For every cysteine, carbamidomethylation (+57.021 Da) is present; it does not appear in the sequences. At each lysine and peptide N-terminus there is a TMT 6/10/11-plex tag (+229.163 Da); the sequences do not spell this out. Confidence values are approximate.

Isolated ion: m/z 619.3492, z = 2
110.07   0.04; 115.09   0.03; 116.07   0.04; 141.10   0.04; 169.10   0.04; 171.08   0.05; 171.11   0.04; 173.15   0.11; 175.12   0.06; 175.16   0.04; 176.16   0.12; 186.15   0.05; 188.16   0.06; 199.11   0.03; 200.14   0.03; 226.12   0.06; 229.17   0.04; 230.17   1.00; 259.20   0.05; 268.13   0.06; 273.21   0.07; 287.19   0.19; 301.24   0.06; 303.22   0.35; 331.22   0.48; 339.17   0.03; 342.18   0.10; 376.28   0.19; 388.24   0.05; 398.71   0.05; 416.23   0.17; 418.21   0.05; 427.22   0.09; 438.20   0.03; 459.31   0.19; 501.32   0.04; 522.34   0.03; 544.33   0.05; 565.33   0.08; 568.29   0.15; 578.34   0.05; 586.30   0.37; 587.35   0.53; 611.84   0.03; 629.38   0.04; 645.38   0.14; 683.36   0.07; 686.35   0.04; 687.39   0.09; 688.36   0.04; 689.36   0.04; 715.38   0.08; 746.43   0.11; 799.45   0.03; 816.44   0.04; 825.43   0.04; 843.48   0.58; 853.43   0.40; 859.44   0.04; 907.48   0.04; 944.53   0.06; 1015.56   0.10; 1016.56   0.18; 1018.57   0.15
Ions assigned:
230.17,cleaved tag
843.48,y6-CH4SO
587.35,prec-CH4SO 2+
331.22,b1
303.22,a1
459.31,y2-CH4SO
376.28,y1
645.38,y4-CH4SO
746.43,y5-CH4SO
715.38,b5
907.48,y6
501.32,a3
Candidate peptides:
* TPTGEM(ox)K 90%
Mods: oxidation on M6; Elemental formula: C47[13C]8H94N10[15N]2O17S; Intensity explained: 48%; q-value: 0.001; From protein: Myosin light chain 4 (Myl4, P09541); Observed mass: 1236.684 Da

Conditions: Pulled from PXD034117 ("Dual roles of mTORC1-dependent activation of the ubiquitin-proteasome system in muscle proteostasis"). Sample origin: Mus musculus. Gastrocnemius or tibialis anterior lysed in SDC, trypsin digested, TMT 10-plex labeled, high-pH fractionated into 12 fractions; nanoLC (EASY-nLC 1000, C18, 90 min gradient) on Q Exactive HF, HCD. enzyme=trypsin. For these measurements the instrument was Q Exactive HF.